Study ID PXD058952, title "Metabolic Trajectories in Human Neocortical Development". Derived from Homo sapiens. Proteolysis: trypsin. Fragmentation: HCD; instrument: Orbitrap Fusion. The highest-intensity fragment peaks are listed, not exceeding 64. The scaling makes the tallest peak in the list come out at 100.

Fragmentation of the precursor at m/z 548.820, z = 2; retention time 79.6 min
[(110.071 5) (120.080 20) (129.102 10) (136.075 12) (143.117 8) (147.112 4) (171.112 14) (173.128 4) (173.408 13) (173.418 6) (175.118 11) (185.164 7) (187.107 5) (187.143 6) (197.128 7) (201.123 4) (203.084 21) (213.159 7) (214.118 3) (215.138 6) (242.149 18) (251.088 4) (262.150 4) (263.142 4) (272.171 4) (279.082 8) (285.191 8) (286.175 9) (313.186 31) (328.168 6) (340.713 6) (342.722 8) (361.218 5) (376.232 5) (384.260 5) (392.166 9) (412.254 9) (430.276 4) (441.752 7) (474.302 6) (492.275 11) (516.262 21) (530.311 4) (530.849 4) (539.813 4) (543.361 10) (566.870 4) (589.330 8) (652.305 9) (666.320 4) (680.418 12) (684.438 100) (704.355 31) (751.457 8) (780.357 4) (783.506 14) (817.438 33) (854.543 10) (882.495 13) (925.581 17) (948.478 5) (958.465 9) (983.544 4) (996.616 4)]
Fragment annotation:
175.12 → y1+
430.28 → y4+
543.36 → y5+
680.42 → y6+
340.71 → y6++
751.46 → y7+
376.23 → y7++
882.50 → y8+
441.75 → y8++
983.54 → y9+
492.28 → y9++
215.14 → b2+
197.13 → b2-H2O+
328.17 → b3-H2O+
187.14 → a2+
539.81 → parent-H2O++
110.07 → immonium H
Top candidate: ITMAHLLAAR (confidence 99%)
Modifications: none
Chemical formula: C48H85N15O12S
Calculated monoisotopic mass: 1095.6223 Da
From protein: Protein FAM98B (FAM98B, Q52LJ0)
Protein positions: 266-275
Species: Homo sapiens
Measured neutral mass: 1095.625 Da
Residues the ladder does not order: L7-A9